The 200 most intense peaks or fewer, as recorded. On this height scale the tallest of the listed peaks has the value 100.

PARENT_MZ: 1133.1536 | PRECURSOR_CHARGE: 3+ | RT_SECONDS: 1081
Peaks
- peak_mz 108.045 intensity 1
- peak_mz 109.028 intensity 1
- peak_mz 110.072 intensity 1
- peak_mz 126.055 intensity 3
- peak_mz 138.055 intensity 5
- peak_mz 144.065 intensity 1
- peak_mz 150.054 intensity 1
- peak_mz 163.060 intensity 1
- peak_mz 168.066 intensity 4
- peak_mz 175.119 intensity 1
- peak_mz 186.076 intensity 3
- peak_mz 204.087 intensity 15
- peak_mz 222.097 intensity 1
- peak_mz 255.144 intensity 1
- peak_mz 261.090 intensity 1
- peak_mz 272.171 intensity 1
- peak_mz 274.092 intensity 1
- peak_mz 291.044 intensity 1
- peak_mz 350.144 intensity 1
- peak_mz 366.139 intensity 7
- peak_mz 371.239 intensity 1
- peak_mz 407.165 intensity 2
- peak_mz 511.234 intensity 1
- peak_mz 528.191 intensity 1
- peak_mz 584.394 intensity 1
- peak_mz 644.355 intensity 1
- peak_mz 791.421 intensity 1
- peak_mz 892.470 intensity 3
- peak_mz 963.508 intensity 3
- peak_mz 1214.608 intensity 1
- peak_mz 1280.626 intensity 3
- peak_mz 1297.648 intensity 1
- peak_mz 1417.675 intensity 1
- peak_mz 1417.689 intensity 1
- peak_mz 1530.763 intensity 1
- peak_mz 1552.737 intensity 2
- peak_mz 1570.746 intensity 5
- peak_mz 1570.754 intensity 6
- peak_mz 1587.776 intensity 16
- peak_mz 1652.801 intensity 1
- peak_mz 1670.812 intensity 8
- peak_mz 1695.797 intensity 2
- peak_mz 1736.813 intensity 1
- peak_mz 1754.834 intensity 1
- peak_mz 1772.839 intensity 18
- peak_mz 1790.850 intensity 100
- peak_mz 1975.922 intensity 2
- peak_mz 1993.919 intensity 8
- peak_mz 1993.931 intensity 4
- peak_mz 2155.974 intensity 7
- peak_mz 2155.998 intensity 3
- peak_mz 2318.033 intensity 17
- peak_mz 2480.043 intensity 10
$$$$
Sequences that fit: no peptide assigned
Neutral mass: 3396.439 Da

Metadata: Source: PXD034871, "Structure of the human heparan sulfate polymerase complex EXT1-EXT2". Sample organism: Homo sapiens. The sample: strain: FreeStyle 293-F; material: purified recombinant protein complex (EXT1-EXT2); genotype: co-expression of N-terminally truncated EXT1 and EXT2 (His-tagged, secreted); extract: in-gel trypsin digest. Digestion: trypsin. MS instrument: Q Exactive.